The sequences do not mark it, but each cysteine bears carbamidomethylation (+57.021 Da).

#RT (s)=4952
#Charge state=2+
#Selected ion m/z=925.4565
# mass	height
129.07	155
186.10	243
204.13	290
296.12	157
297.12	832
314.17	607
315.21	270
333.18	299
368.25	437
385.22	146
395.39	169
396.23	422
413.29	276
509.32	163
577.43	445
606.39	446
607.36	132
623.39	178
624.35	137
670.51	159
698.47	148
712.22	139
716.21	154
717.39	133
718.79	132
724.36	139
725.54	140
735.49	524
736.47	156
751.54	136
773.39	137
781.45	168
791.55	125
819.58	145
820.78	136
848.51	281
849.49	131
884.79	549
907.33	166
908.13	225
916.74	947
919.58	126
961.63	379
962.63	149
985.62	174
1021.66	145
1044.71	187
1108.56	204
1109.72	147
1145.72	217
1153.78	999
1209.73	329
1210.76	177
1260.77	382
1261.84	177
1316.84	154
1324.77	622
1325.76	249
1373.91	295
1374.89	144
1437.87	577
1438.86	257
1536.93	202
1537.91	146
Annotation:
916.74 parent-H2O++
297.12 b3-NH3
1324.77 y11
314.17 b3
1437.87 y12
735.49 y6
606.39 y5
396.23 b4-NH3
961.63 y8
1209.73 y10
333.18 y3
204.13 y2
848.51 y7
413.29 b4
1438.86 y12 isotope
1325.76 y11 isotope
186.10 b2
1108.56 y9
1536.93 y13
623.39 b6-H2O
1210.76 y10 isotope
985.62 b9-NH3
395.39 b4-H2O
509.32 b5-NH3
296.12 b3-H2O
736.47 y6 isotope
129.07 y1-H2O
962.63 y8 isotope
1109.72 y9 isotope
385.22 a4
1537.91 y13 isotope
725.54 b7-NH3
724.36 b7-H2O
607.36 y5 isotope
849.49 y7 isotope
Best match: QGQVLDTM[Oxidation]LLECIEGK 0.99
Mods: oxidation on M8 | Precursor mass error: +1.2 ppm | Share of listed intensity explained: 61% | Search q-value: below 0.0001 | Protein: Transmembrane protein (TGME49_313640, A0A125YXY5) | Measured neutral mass: 1848.898 Da

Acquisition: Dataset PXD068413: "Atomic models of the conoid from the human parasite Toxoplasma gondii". The sample comes from Toxoplasma gondii. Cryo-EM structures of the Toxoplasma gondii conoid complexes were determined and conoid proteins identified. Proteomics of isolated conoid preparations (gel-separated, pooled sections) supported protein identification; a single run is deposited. Protease: trypsin. The peptides were measured on Orbitrap Eclipse. Fragment masses are of low resolution, good to about 0.5 m/z.